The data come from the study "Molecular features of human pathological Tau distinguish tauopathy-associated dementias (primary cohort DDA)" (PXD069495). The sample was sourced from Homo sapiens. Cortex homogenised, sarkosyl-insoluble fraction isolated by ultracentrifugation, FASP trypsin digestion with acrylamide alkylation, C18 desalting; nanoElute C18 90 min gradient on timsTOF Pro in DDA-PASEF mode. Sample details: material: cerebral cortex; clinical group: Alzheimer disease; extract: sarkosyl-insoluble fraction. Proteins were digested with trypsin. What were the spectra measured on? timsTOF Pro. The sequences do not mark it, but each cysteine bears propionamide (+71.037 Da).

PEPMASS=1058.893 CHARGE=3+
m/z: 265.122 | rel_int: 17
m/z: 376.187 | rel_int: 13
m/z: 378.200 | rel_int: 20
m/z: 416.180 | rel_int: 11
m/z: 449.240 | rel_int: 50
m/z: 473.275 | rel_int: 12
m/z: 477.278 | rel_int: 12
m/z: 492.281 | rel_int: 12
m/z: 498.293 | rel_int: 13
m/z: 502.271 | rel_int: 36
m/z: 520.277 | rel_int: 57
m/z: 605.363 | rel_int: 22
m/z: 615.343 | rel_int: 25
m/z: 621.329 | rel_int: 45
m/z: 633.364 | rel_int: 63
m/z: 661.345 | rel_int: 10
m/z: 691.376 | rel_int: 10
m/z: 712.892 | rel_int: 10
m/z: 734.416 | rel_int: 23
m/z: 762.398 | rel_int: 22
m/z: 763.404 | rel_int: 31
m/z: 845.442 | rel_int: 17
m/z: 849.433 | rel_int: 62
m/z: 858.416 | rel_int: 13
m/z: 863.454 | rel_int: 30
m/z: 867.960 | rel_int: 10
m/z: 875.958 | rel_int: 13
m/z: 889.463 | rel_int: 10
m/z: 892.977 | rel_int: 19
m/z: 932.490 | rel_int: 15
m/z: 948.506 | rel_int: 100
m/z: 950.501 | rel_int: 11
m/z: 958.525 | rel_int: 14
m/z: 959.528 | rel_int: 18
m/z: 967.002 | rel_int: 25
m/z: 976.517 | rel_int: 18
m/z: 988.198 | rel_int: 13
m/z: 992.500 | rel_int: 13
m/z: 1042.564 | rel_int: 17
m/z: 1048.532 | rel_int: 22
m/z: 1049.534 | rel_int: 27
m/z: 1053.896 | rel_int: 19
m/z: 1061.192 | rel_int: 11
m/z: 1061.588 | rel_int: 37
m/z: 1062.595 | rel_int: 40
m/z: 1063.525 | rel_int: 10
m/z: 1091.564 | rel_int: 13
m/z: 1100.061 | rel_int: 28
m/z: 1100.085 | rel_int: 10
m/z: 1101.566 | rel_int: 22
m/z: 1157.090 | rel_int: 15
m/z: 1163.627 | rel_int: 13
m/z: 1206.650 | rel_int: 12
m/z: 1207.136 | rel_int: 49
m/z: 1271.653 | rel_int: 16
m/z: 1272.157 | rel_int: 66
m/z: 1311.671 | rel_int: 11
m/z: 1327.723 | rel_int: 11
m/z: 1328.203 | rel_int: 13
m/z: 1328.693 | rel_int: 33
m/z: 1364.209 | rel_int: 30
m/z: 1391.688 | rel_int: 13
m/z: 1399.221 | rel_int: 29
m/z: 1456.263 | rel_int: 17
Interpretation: TYLAALETLDN[Deamidated]GKPYVISYLVDLDM[Oxidation]VLK
Chance of being right: 0.70
Observed mass: 3173.657 Da
Annotation:
mz,ion
948.506,y8
633.364,b6
849.433,y7
520.277,b5
449.240,b4
1207.136,y21++
621.329,y5
1062.595,y9 13C
1061.588,y9
502.271,b5-H2O
1328.693,y23++ 13C
863.454,b8
1399.221,y25++
1100.061,y19++
615.343,b6-H2O
967.002,b18-H2O++
734.416,y6
1048.532,b19-H2O++
605.363,a6
762.398,b7
378.200,b3
976.517,b9
1042.564,y18++
845.442,b8-H2O
265.122,b2
1271.653,y22++
932.490,b17++
958.525,b9-H2O
875.958,b16++
1091.564,b10
1391.688,b13
1163.627,b21++
1328.203,y23++
492.281,a5
473.275,internal PYVI
1206.650,y10-H2O
416.180,internal DN[Deamidated]GK
1311.671,y11
712.892,y12++